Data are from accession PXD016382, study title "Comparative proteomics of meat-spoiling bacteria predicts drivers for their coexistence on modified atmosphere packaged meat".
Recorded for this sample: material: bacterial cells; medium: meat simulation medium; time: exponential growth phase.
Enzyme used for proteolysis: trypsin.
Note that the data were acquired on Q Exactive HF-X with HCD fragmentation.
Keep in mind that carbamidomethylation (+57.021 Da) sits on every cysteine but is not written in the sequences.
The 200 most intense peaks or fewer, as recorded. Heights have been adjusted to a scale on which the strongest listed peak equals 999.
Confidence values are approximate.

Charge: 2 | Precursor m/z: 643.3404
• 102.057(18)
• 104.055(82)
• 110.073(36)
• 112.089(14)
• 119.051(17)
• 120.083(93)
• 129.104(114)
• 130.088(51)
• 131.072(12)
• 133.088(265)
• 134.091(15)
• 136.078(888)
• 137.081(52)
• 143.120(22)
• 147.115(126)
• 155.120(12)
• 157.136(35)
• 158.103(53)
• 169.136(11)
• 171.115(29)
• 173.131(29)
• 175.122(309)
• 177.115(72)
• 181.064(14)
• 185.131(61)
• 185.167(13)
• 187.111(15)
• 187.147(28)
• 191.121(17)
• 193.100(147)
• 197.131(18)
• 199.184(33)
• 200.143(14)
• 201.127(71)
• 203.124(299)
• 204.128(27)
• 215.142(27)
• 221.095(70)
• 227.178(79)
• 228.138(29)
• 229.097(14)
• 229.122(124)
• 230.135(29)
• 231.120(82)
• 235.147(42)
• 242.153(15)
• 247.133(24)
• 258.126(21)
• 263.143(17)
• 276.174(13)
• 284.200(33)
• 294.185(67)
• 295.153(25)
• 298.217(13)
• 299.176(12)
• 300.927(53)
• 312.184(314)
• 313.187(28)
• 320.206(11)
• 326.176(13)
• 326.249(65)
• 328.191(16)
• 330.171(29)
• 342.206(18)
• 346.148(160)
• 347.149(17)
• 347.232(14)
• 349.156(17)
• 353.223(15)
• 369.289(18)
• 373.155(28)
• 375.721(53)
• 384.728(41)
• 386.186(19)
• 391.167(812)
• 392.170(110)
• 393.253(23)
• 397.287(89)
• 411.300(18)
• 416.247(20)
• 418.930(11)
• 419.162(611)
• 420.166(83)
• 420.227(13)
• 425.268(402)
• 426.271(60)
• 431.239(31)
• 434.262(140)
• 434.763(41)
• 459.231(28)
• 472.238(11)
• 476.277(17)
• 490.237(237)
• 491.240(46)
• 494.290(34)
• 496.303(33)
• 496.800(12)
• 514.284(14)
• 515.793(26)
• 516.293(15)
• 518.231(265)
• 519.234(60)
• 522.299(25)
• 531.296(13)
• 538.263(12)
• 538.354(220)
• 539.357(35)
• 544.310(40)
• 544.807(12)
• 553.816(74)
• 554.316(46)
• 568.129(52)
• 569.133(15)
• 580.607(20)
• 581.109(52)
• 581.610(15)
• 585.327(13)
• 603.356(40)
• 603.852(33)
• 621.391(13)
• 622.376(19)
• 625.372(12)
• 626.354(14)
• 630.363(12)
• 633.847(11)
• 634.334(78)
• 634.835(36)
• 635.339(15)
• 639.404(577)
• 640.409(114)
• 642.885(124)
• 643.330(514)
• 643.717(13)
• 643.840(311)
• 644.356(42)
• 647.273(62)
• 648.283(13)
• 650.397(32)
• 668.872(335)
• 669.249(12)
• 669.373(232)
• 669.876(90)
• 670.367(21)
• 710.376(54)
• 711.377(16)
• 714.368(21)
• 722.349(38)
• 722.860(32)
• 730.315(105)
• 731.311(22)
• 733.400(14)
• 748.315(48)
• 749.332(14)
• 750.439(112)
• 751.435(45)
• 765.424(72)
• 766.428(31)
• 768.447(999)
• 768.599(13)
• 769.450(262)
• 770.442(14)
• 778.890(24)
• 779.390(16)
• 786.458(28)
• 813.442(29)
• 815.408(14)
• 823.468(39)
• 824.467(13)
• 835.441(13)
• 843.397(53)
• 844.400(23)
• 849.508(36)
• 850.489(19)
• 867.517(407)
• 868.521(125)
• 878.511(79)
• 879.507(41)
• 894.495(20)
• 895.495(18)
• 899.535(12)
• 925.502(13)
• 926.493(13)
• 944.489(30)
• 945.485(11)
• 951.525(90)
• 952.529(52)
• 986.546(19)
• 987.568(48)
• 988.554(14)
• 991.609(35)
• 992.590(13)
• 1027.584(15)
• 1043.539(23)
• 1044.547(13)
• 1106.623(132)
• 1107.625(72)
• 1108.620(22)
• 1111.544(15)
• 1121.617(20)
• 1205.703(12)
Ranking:
1) (pyro)-QSGYVETILHR, 0.99
Modifications: cyclisation to pyroglutamate on the N-terminus | Elemental formula: C57H88N16O18 | Mass error: +15.5 ppm | Intensity explained: 58% | Bond coverage: 9 of 10 | From protein: DNA polymerase I (polA, A0A1D2LXK9) | Position in protein: 762-772 | Order not shown by the fragments: Q1-S2
Marked peaks:
ion	m/z
Imm-E	102.057
Imm-H	110.073
Imm-R-NH3	112.089
Imm-Y	136.078
Imm-Y iso1	137.081
y1	175.122
b2-H2O	181.064
internal TI-CO	187.147
internal GY-CO	193.100
internal TI-H2O	197.131
internal IL-CO	199.184
internal VE-CO	201.127
internal TI	215.142
internal GY	221.095
internal IL	227.178
internal VE	229.122
internal YV-CO	235.147
internal YV	263.143
y2-NH3	295.153
y2	312.184
y2 iso1	313.187
y5++	320.206
internal VET	330.171
y6-H2O++	375.721
y6++	384.728
a4	391.167
a4 iso1	392.170
b4	419.162
b4 iso1	420.166
y3	425.268
y3 iso1	426.271
y7++	434.262
y7++ iso1	434.763
a5	490.237
a5 iso1	491.240
y8++	515.793
y8++ iso1	516.293
b5	518.231
b5 iso1	519.234
y4	538.354
y4 iso1	539.357
y9++	544.310
y9++ iso1	544.807
y5-H2O	621.391
y5-NH3	622.376
prec-H2O++	634.334
prec-H2O++ iso1	634.835
prec-H2O++ iso2	635.339
y5	639.404
y5 iso1	640.409
b6	647.273
b7-H2O	730.315
y6-H2O	750.439
y6	768.447
y6 iso1	769.450
b8-H2O	843.397
b8-H2O iso1	844.400
y7-H2O	849.508
y7-NH3	850.489
y7	867.517
y7 iso1	868.521